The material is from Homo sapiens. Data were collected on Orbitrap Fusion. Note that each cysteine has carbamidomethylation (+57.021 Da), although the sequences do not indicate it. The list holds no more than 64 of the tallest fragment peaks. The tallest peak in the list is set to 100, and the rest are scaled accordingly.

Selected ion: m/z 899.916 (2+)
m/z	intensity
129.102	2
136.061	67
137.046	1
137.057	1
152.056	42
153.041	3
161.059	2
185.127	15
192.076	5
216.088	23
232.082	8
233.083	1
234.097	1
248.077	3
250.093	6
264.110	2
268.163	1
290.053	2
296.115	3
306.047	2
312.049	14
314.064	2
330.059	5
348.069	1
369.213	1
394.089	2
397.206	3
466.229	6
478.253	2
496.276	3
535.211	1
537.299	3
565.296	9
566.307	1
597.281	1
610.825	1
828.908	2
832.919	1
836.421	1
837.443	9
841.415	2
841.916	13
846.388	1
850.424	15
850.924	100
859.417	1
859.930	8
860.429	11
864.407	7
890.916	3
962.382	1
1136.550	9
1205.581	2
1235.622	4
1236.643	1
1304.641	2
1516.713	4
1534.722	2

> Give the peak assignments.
[(185.13, "y1"), (496.28, "y4"), (837.44, "y7"), (1136.55, "y10"), (1235.62, "y11"), (268.16, "b2"), (397.21, "b3"), (962.38, "b8"), (1304.64, "y12-H3PO4"), (1534.72, "y14-H3PO4"), (466.23, "b4-H3PO4"), (565.30, "b5-H3PO4"), (864.41, "b8-H3PO4"), (1205.58, "b11-H3PO4"), (1516.71, "b14-H3PO4"), (369.21, "a3"), (850.92, "precursor-H3PO4^2"), (890.92, "precursor-H2O^2"), (566.31, "b5-H3PO4 iso1"), (1236.64, "y11 iso1")]

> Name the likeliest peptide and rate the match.
R(+10)TES(ph)VPSDINNPVDR(+10) 0.99

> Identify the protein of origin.
Kinase suppressor of Ras 1 (KSR1, Q8IVT5), residues 403 to 417.

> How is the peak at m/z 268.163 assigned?
That peak, m/z 268.163, is b2: the first 2 residues (RT), charge 1+.